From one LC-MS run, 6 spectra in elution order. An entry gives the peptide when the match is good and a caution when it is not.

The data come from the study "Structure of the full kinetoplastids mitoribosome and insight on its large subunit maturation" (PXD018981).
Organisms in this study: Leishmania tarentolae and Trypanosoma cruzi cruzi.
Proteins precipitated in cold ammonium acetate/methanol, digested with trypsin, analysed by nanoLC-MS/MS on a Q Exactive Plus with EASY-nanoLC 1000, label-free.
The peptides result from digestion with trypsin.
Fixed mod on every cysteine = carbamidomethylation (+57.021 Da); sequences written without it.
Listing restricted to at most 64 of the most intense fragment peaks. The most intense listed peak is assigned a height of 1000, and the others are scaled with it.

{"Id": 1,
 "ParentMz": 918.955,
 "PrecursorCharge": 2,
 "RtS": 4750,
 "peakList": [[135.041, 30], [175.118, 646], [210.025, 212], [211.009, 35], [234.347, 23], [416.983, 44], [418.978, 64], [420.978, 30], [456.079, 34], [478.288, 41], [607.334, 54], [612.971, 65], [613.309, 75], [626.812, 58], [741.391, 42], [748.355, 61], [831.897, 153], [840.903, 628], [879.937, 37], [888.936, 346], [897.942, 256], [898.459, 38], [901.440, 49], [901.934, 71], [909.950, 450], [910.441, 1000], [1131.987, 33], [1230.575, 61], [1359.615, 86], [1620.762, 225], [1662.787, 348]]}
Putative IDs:
#1 VLENERSAAMEEFRR | 0.90
Matched intensity: 57% | Measured neutral mass: 1835.895 Da
Annotated peaks:
y1	175.118
y3	478.288
y4	607.334
y10²⁺	626.812
y12²⁺	748.355
b6	741.391
b11	1230.575
b12	1359.615
b14	1662.787
b14²⁺	831.897
prec-H2O²⁺	909.950
prec-NH3²⁺	910.441

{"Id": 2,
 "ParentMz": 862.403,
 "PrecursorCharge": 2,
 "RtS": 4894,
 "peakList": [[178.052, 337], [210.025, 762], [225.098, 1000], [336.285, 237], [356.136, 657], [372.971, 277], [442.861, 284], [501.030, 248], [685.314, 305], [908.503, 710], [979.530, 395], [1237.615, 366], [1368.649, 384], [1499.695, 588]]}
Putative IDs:
#1 SHMMEEAPLTYMRK | 0.90
Matched intensity: 63% | Measured neutral mass: 1722.791 Da
Annotated peaks:
y7	908.503
y8	979.530
y10	1237.615
y11	1368.649
y12	1499.695
b2	225.098
b3	356.136

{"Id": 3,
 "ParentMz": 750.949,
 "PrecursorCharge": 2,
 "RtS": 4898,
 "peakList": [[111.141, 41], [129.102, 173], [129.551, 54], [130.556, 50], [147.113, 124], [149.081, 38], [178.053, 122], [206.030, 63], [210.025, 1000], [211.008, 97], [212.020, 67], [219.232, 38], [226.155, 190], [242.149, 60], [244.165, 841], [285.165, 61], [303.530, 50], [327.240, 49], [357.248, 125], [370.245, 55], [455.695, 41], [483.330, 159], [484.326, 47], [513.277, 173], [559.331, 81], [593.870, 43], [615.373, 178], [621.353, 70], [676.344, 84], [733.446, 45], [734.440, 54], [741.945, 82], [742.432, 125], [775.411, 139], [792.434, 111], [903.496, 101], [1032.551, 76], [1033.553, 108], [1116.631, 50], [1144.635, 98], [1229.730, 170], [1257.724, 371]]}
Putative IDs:
#1 QRLDYVKAGLLPK | 0.99
Matched intensity: 52% | Measured neutral mass: 1499.883 Da
Annotated peaks:
y1	147.113
y2	244.165
y3	357.248
b2	285.165
b4	513.277
b5	676.344
b6	775.411
b7	903.496
b10	1144.635
b11	1257.724
y1-H2O	129.102
y2-H2O	226.155
a11	1229.730
prec-H2O²⁺	741.945
prec-NH3²⁺	742.432
internal-AGL	242.149
internal-KAGL	370.245

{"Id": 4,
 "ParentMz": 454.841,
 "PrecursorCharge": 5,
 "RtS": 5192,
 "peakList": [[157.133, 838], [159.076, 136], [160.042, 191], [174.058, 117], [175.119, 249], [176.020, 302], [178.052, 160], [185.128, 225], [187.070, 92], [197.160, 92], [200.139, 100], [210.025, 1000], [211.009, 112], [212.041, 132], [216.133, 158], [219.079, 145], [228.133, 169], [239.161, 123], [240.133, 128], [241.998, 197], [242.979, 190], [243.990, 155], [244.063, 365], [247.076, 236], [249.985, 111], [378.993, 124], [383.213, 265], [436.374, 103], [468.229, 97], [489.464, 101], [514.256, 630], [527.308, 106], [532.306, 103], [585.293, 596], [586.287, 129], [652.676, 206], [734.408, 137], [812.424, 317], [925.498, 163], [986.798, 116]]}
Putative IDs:
#1 ALMDASSKQGVEKINIAMAHR | 0.90
Matched intensity: 39% | Measured neutral mass: 2269.169 Da
Annotated peaks:
y1	175.119
y3	383.213
y4	514.256
y5	585.293
y7	812.424
y8	925.498
y9²⁺	527.308
y14³⁺	532.306
b2	185.128
a2	157.133

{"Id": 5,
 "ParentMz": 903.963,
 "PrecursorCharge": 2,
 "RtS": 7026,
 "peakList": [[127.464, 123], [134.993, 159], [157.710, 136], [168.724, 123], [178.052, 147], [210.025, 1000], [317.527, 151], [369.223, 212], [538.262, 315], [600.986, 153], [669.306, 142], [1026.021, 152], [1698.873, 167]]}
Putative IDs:
#1 [-17.0265]-QQLNAMLEEERLPPR | 0.60
Measured neutral mass: 1805.911 Da
Annotated peaks:
y3	369.223
b5	538.262
b6	669.306

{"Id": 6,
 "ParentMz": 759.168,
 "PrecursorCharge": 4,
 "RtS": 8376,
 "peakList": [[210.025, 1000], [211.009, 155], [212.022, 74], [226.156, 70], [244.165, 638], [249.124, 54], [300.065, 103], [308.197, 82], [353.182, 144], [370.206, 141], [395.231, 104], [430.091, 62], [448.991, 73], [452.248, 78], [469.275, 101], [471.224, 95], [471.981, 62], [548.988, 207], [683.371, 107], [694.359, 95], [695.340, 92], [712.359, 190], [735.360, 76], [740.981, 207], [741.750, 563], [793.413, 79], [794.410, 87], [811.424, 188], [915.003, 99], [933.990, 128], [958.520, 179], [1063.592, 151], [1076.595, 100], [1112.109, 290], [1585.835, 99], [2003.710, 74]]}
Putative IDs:
#1 QLQVQDVPPISPAAESLLSKFEEVAIPK | 0.90
Matched intensity: 54% | Measured neutral mass: 3032.643 Da
Annotated peaks:
y2	244.165
y17²⁺	915.003
y18²⁺	958.520
y20²⁺	1063.592
y21²⁺	1112.109
y21³⁺	741.750
b3	370.206
b4	469.275
b6	712.359
b7	811.424
y2-H2O	226.156
b3-NH3	353.182
b4-NH3	452.248
b6-H2O	694.359
b6-NH3	695.340
b7-H2O	793.413
b7-NH3	794.410
internal-PPI	308.197